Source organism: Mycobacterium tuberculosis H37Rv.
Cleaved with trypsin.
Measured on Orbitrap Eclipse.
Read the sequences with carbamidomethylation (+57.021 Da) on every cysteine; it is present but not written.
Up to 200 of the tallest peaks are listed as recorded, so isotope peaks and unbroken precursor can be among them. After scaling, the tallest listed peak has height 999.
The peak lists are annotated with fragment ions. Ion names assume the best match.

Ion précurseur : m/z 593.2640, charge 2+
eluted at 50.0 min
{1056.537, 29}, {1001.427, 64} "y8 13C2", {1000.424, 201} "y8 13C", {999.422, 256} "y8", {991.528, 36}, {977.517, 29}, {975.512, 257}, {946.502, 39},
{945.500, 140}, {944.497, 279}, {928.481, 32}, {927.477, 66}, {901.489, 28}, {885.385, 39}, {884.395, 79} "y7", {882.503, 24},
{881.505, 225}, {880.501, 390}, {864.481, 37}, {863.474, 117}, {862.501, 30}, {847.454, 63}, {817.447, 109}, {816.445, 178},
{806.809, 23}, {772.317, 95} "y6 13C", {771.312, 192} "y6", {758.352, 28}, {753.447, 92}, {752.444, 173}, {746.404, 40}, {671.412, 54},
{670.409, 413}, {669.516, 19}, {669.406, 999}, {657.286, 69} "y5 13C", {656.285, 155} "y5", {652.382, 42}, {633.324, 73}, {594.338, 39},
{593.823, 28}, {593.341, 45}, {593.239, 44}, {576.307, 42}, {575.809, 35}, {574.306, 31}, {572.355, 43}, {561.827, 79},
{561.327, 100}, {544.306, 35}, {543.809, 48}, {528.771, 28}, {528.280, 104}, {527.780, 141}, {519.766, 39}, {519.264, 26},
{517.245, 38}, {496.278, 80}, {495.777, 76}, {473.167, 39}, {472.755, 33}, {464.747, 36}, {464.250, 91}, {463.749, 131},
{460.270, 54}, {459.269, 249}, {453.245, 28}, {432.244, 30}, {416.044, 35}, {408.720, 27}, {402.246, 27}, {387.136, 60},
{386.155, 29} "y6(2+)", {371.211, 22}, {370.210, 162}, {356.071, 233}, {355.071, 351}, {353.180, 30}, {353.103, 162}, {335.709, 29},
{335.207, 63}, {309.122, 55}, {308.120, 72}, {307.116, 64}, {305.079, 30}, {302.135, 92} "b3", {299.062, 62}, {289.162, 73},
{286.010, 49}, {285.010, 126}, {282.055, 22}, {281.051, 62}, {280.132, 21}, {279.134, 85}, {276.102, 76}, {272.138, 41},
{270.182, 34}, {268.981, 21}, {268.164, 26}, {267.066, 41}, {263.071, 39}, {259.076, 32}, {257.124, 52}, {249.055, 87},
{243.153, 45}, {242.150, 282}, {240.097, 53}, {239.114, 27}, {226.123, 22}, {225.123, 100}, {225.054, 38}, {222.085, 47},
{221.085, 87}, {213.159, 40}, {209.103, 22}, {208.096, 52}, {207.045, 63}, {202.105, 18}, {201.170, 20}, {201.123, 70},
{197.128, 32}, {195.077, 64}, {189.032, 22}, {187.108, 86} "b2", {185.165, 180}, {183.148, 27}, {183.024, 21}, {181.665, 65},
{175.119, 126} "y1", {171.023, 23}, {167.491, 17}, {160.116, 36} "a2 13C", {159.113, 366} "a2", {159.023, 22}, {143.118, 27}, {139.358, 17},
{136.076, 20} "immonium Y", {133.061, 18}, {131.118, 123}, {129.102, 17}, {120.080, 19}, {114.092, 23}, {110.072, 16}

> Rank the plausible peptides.
SVDIDGCTYR, confident, 99%
Probably mixed in: IQQM[Oxidation]PLGINR, charge 2, m/z 593.33; its peaks: 242.150 -> b2; 289.162 -> y2; 370.210 -> b3; 402.246 -> y3; 459.269 -> y4; 517.245 -> b4; 572.355 -> y5; 669.406 -> y6; 816.445 -> y7; 944.497 -> y8